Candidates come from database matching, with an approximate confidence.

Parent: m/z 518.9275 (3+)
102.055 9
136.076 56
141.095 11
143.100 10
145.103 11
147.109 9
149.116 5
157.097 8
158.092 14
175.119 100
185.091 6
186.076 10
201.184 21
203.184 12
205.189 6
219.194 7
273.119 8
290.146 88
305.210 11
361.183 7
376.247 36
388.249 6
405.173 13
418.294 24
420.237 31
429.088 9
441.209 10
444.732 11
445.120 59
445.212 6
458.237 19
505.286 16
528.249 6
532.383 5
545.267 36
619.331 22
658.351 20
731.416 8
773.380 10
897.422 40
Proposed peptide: (+304.21)-AENYDISPADR
Est. probability: 99%
Mass error: -1.4 ppm
Matched intensity: 66%
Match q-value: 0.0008
From protein: Ubiquitin-like modifier-activating enzyme 1 (Uba1, Q5U300)
Location: 870-880
Neutral mass: 1553.761 Da
Peak assignments:
- E immonium, 102.055
- Y immonium, 136.076
- internal SP-CO, 157.097
- y1-NH3+, 158.092
- y1+, 175.119
- internal SP, 185.091
- y2-NH3+, 273.119
- y2+, 290.146
- tag ion, 305.210
- y3+, 361.183
- b1+, 376.247
- y4-NH3+, 441.209
- y4+, 458.237
- b2+, 505.286
- y5-NH3+, 528.249
- y5+, 545.267
- b3+, 619.331
- y6+, 658.351
- y7+, 773.380
- b5+, 897.422

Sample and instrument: The analysed material came from Rattus rattus. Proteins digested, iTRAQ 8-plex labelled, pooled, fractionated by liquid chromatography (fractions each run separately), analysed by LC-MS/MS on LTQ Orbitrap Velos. Experimental condition: material: INS-1E insulinoma cells; strain: INS-1E. Protease used: trypsin. Recorded with HCD fragmentation (instrument: LTQ Orbitrap Velos).